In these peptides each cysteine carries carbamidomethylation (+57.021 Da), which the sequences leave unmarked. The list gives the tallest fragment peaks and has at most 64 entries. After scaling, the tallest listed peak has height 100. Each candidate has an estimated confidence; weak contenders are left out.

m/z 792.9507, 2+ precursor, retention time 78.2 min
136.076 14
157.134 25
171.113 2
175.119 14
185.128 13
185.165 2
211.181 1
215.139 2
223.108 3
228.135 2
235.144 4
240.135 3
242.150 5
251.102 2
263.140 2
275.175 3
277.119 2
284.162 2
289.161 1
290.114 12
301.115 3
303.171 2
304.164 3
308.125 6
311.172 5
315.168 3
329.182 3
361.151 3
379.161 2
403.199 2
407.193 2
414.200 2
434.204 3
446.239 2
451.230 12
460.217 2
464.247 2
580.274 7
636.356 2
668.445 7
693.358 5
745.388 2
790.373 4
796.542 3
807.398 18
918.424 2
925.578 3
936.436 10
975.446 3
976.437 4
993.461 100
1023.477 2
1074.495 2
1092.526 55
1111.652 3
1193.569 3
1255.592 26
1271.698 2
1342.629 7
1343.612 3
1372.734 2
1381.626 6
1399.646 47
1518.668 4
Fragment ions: 175.119 -> y1 +R, 668.445 -> y6, 796.542 -> y7 +K, 925.578 -> y8 +E, 1111.652 -> y9 +W, 1271.698 -> y10 +C, 636.356 -> y10++, 1372.734 -> y11 +T, 185.165 -> a2
Interpretation: LVTCWEKPIIIGR, probable, 90%
Mods: only the fixed ones
Elemental formula: C73H121N19O18S
Calculated monoisotopic mass: 1583.8858 Da
Precursor mass error: +0.7 ppm
Intensity explained: 8%
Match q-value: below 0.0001
Protein match: Isocitrate dehydrogenase [NADP] (g.34857, A0A1B6GLY1)
Residues: 119-131
Measured neutral mass: 1583.887 Da
Residues the ladder does not order: L1-V2, P8-G12
Probably co-isolated: AIGSYVGENLEFER/2 at m/z 792.39, with 185.128 -> b2, 242.150 -> b3, 304.164 -> y2, 329.182 -> b4, 451.230 -> y3, 580.274 -> y4, 693.358 -> y5, 807.398 -> y6, 936.436 -> y7, 993.461 -> y8, 1092.526 -> y9, 1255.592 -> y10, 1342.629 -> y11, 1399.646 -> y12

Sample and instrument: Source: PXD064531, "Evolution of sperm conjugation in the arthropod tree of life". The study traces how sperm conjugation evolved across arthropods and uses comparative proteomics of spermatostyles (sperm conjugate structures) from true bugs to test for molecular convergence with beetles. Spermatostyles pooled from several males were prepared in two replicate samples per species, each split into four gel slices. The sample: organism: Cuerna striata; material: spermatostyles (pooled from several males); extract: SDS-PAGE gel slice, in-gel tryptic digest; fraction: gel slice 2. Protease used: trypsin. Instrument: Orbitrap Fusion Lumos.